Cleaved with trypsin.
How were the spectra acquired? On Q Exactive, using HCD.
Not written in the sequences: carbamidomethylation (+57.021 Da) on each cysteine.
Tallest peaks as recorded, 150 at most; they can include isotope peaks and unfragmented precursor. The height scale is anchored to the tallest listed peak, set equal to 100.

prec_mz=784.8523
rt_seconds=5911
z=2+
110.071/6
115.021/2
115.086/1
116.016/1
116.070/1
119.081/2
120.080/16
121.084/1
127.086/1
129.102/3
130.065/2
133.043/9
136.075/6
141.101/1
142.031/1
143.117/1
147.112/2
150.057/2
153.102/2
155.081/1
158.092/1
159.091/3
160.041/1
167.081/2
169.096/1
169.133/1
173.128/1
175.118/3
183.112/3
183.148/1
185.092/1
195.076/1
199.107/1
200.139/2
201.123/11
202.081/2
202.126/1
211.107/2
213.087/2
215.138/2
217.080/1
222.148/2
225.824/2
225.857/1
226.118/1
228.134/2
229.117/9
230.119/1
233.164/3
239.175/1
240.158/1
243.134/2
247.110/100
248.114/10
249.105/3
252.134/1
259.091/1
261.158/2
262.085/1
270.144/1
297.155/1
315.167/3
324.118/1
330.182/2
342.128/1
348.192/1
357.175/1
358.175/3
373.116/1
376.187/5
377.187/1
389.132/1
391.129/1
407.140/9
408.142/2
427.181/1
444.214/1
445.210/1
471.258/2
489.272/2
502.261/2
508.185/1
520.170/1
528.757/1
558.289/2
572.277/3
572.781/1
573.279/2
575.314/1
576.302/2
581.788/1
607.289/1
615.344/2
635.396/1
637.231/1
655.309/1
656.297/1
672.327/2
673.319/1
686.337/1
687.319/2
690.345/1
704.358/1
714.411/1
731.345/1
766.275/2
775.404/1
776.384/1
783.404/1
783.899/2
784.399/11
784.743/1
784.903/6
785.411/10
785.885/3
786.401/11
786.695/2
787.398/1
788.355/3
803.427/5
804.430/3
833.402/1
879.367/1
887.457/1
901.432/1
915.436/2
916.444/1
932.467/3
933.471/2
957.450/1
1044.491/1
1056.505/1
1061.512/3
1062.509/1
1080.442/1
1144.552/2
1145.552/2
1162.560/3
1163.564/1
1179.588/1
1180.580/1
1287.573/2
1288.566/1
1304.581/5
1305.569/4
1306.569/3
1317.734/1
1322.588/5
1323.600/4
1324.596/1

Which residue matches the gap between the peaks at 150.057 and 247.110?
The step is 97.053; proline (P) has residue mass 97.053 and matches it.

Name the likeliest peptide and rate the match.
EVFLSNLEETCPM - 0.90

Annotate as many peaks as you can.
immonium F 120.080, immonium F M+1 121.084, immonium C(cam) 133.043, y1 150.057, int NL-CO 200.139, a2 201.123, int SN 202.081, a2 M+1 202.126, b2-H2O 211.107, int LE-CO 215.138, int NL 228.134, b2 229.117, b2 M+1 230.119, int FL-CO 233.164, int LE 243.134, y2 247.110, y2 M+1 248.114, int EE 259.091, int FL 261.158, int TC 262.085, int LSN-H2O 297.155, int LSN 315.167, a3 348.192, int NLE 357.175, b3-H2O 358.175, int ETC-H2O 373.116, b3 376.187, b3 M+1 377.187, y3-H2O 389.132, int ETC 391.129, y3 407.140, y3 M+1 408.142, b4-H2O 471.258, b4 489.272, y4 508.185, int EETC 520.170, b5-H2O 558.289, b5 576.302, y5 637.231, b6-H2O 672.327, b6-NH3 673.319, b6 690.345, y6 766.275, b7 803.427, b7 M+1 804.430, y7 879.367, b8-NH3 915.436, b8-NH3 M+1 916.444, b8 932.467, b8 M+1 933.471, b9-NH3 1044.491, b9 1061.512, b9 M+1 1062.509, y9 1080.442, b10-H2O 1144.552, b10-H2O M+1 1145.552, b10 1162.560, b10 M+1 1163.564, b11-H2O 1304.581, b11 1322.588, b11 M+1 1323.600, b11 M+2 1324.596

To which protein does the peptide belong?
Protein polybromo-1 (PBRM1, Q86U86), residues 1214 to 1226.

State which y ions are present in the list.
y1, y2, y3, y4, y5, y6, y7 and y9.

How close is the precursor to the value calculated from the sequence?
Computed m/z 784.8522, giving +0.1 ppm error.

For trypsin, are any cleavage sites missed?
Missed cleavages: none.